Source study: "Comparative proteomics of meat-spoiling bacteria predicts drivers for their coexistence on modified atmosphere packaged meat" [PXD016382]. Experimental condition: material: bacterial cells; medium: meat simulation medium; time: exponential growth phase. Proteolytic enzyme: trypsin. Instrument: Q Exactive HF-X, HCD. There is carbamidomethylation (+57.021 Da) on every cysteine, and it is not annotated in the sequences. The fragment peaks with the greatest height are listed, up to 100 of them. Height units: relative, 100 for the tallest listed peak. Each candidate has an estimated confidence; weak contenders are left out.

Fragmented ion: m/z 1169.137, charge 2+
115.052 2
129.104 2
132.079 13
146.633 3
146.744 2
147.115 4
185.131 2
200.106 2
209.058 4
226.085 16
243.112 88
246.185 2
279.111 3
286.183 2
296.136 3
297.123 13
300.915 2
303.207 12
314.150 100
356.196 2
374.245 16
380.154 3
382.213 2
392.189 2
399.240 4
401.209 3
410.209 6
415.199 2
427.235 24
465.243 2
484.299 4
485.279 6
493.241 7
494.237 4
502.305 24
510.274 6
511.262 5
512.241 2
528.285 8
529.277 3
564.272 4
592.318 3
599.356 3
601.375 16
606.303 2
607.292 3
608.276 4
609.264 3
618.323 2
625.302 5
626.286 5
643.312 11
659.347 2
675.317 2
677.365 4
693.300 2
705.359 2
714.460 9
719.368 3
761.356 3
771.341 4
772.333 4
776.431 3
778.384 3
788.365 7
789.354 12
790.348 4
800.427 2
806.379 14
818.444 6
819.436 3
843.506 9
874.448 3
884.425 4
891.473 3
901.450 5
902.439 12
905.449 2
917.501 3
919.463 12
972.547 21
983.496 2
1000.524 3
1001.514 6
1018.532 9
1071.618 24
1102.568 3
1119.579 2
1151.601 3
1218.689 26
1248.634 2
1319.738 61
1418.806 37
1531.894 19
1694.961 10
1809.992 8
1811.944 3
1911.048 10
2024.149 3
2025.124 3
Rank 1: NQALTDYLVTFVEELVQAGVK
Estimated probability: 99%
Monoisotopic mass: 2336.2264 Da
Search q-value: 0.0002
Taxon: Carnobacterium maltaromaticum
Neutral mass: 2336.259 Da
Marked peaks:
147.12: y1 +K
246.19: y2 +V
303.21: y3 +G
374.25: y4 +A
502.31: y5 +Q
601.38: y6 +V
714.46: y7 +L
843.51: y8 +E
972.55: y9 +E
1071.62: y10 +V
1218.69: y11 +F
1319.74: y12 +T
1418.81: y13 +V
1531.89: y14 +L
1694.96: y15 +Y
1809.99: y16 +D
1911.05: y17 +T
243.11: b2 +NQ
314.15: b3 +A
427.24: b4 +L
528.29: b5 +T
643.31: b6 +D
806.38: b7 +Y
919.46: b8 +L
1018.53: b9 +V
1119.58: b10 +T
129.10: y1-H2O
286.18: y3-NH3
485.28: y5-NH3
226.09: b2-NH3
296.14: b3-H2O
297.12: b3-NH3
410.21: b4-NH3
510.27: b5-H2O
511.26: b5-NH3
625.30: b6-H2O
626.29: b6-NH3
788.37: b7-H2O
789.35: b7-NH3
901.45: b8-H2O
902.44: b8-NH3
1000.52: b9-H2O
1001.51: b9-NH3
1248.63: b11-H2O
399.24: a4
778.38: a7
891.47: a8
185.13: internal-AL
200.11: internal-QA
356.20: internal-VQAG
392.19: internal-DYL
401.21: internal-ALTD